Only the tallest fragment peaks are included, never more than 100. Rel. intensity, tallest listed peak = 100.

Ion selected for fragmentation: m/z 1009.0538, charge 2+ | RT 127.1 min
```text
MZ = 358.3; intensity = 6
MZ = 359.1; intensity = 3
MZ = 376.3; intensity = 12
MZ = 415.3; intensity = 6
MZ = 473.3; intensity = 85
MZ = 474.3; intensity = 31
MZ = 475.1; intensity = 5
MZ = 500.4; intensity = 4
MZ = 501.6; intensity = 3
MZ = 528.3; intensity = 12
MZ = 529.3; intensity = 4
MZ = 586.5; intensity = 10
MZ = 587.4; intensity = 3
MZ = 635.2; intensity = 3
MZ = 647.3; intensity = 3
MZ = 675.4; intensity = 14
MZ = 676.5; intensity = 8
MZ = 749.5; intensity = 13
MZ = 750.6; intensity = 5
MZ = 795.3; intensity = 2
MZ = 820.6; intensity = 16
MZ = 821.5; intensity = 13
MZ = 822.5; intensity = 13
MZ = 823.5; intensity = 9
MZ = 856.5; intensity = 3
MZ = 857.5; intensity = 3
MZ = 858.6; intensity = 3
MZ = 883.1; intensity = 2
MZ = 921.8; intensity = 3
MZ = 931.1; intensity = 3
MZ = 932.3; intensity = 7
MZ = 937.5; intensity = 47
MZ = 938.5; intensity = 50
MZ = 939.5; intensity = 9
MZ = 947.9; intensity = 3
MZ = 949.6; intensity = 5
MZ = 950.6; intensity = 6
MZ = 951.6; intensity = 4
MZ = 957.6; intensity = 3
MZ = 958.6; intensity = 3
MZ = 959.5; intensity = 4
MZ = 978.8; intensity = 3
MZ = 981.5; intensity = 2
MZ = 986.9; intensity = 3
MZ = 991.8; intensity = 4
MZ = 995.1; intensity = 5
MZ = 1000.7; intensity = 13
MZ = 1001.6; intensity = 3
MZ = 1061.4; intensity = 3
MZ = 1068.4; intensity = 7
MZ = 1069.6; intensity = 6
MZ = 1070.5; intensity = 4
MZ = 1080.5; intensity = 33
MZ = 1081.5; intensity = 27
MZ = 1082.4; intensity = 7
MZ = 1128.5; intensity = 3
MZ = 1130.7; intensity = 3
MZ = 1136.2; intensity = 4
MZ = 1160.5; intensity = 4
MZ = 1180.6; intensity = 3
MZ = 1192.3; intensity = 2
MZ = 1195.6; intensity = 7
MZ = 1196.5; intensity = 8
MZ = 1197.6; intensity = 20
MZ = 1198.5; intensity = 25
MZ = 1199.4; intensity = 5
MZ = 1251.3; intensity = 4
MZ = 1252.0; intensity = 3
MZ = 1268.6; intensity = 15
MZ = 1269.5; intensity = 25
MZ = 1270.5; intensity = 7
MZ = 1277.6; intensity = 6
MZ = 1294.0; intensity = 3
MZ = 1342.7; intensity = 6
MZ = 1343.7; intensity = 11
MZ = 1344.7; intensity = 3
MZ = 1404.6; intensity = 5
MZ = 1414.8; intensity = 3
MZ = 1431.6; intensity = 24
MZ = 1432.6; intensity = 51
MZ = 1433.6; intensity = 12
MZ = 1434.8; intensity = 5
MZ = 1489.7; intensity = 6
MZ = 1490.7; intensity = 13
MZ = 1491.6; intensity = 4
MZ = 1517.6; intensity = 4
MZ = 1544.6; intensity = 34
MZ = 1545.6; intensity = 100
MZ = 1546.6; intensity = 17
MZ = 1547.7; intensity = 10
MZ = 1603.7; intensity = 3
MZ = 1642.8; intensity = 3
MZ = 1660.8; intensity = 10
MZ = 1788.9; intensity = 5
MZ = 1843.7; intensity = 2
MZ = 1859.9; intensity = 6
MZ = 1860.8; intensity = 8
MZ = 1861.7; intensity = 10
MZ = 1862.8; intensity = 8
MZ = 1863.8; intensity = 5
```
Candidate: (+229.16)-QGLFFDMEAYLPK(+229.16)
How sure: high, 99%
Chemical formula: C90[13C]8H147N17[15N]2O24S
Calculated monoisotopic mass: 2016.0796 Da
Error: +6.7 ppm
Backbone bonds with an ion: 11 of 12
Organism: Mus musculus
Measured neutral mass: 2016.093 Da
Stretches of unproven order: Q1-G2
Annotated peaks: y1 376.3, b2 415.3, y2 473.3, y2 isotope 474.3, a3 500.4, b3 528.3, b3 isotope 529.3, y3 586.5, y3 isotope 587.4, a4 647.3, b4 675.4, b4 isotope 676.5, y4 749.5, y4 isotope 750.6, y5 820.6, b6 937.5, y6 949.6, b7 1068.4, y7 1080.5, y7 isotope 1081.5, b8-NH3 1180.6, y8 1195.6, b8 1197.6, b9 1268.6, y9 1342.7, b10 1431.6, y10 1489.7, b11 1544.6, y12-NH3 1642.8

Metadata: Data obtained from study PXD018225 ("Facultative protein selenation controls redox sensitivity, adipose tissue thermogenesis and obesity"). Taxonomy: Mus musculus. Proteins were proteolysed with trypsin. Instrument: LTQ Orbitrap Velos, CID. Low-resolution MS/MS; allow 0.5 m/z on fragment masses.